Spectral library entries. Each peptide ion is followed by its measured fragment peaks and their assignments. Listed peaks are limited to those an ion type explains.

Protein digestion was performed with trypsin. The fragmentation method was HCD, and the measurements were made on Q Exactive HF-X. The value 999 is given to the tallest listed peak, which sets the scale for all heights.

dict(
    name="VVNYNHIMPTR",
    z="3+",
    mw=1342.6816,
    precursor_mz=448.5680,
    mz_values=[110.07,136.08,158.09,171.15,175.12,199.14,373.22,377.70,434.73,504.26,564.76,573.28,754.40,868.45],
    intensity_values=[831,999,128,459,492,102,159,108,69,255,105,205,106,84],
    assignment=["imm. H","imm. Y","y1-NH3","a2","y1","b2","y3","y6(2+)","y7(2+)","y4","y9-NH3(2+)","y9(2+)","y6","y7"]
)
Estimated confidence: 99%